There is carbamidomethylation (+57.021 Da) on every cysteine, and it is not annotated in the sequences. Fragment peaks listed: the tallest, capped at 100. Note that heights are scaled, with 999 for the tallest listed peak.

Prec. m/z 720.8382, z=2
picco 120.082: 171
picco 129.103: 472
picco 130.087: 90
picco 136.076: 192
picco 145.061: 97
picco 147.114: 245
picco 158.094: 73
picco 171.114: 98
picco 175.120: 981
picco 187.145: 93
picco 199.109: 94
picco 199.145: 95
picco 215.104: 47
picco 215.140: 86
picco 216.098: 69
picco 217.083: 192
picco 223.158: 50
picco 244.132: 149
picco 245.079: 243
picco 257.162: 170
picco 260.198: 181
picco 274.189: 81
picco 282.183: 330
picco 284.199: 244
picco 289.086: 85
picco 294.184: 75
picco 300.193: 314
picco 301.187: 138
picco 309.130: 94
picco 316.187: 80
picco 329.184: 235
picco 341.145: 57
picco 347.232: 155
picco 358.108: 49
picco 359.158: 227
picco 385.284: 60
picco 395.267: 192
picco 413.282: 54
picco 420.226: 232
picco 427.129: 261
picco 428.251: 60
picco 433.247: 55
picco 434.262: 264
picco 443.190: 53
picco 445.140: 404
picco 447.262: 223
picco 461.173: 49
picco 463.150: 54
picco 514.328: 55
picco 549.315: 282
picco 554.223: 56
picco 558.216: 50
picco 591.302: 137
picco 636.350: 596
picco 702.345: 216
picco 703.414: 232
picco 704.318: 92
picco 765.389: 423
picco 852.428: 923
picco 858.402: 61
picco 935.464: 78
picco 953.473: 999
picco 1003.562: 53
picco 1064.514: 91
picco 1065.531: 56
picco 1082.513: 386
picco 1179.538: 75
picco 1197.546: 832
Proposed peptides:
* SGVDETSESGAFVR - 0.99
Modifications: none; Chemical formula: C59H93N17O25; Theoretical neutral mass: 1439.6529 Da; Precursor mass error: +6.2 ppm; Matched intensity: 53%; Order not fixed by the main ion series: S1-G2, G10-F12
Interpreted peaks: 175.120 y(1) +R; 274.189 y(2) +V; 549.315 y(5) +GAF; 636.350 y(6) +S; 765.389 y(7) +E; 852.428 y(8) +S; 953.473 y(9) +T; 1082.513 y(10) +E; 1197.546 y(11) +D; 145.061 b(2) +SG; 244.132 b(3) +V; 359.158 b(4) +D; 158.094 y(1)-NH3; 257.162 y(2)-NH3; 935.464 y(9)-H2O; 1064.514 y(10)-H2O; 1179.538 y(11)-H2O; 341.145 b(4)-H2O; 215.104 int VD; 216.098 int SGA; 217.083 int SE; 245.079 int DE; 120.082 Imm-F

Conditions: This one is from Arabidopsis thaliana. Conditions of this sample: strain: Col-0; genotype: wild type; material: seedlings (cotyledons); treatment: lincomycin; time: 6 days after sowing; extract: soluble protein fraction. Enzymatic digestion was performed using trypsin. Data acquired on Q Exactive.